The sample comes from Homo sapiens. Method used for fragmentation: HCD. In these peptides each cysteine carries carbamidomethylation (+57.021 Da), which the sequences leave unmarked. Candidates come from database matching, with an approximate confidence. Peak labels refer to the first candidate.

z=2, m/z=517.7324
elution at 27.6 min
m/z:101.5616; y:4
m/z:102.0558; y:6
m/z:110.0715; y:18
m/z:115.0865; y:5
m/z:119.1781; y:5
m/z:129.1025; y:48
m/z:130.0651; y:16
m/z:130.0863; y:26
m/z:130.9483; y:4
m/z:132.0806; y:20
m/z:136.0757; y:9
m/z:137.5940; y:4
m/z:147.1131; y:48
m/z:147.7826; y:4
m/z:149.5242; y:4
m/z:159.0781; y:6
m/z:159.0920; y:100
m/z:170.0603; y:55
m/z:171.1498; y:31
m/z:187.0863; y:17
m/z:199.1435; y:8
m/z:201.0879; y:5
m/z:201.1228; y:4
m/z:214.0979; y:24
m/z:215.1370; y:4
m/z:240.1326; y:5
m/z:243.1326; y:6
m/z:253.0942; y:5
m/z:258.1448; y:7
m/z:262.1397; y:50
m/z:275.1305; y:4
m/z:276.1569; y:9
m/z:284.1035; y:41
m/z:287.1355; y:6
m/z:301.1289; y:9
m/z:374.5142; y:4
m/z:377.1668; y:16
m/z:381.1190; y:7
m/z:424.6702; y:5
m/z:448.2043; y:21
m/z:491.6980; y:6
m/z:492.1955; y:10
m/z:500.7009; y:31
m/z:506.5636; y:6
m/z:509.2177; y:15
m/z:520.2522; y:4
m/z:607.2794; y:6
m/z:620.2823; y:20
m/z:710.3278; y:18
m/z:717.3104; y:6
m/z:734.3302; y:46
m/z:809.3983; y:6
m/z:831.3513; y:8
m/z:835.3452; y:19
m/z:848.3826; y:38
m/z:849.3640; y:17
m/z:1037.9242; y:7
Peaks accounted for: 147.11 y1, 262.14 y2, 377.17 y3, 448.20 y4, 620.28 y6, 734.33 y7, 848.38 y8, 301.13 b2, 129.10 y1-H2O, 130.09 y1-NH3, 717.31 y7-NH3, 831.35 y8-NH3, 284.10 b2-NH3, 509.22 prec-NH3²⁺, 287.14 internal-NTA, 159.09 imm W
Sequence: WNNTAADDK
Confidence in the match: 99%
Modified residues: none